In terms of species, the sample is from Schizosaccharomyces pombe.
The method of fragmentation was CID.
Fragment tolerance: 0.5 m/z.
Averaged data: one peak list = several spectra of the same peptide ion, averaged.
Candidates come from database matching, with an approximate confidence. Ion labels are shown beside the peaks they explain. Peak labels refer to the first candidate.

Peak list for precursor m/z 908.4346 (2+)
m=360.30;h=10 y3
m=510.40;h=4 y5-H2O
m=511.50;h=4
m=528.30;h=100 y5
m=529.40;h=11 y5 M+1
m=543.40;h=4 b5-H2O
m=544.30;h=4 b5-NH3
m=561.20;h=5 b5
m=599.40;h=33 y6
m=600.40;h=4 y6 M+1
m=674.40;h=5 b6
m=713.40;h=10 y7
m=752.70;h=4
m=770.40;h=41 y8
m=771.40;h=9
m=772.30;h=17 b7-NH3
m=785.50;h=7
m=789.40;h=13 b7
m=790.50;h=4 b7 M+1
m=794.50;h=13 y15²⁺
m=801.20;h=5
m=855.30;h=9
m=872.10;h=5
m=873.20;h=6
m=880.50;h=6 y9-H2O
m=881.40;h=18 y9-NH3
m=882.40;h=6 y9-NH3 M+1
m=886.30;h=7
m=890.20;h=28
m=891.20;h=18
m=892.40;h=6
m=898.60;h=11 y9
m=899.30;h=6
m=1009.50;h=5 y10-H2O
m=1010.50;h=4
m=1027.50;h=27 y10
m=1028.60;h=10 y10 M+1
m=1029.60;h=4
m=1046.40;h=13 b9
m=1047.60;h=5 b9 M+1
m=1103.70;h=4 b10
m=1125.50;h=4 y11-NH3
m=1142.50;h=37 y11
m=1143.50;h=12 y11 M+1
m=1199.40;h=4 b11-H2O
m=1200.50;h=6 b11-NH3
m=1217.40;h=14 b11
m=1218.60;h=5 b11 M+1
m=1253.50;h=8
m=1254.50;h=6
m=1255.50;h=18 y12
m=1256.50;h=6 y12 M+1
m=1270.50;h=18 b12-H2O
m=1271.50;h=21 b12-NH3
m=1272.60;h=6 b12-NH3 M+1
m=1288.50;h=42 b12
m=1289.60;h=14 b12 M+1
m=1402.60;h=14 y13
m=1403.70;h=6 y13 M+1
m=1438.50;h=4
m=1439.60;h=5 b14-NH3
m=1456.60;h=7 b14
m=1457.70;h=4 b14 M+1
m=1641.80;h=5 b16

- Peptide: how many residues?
  Length: 17 residues.

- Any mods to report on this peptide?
  No, none.

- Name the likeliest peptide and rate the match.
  {"IDGQFLDEQGNAPAGQR": "99%"}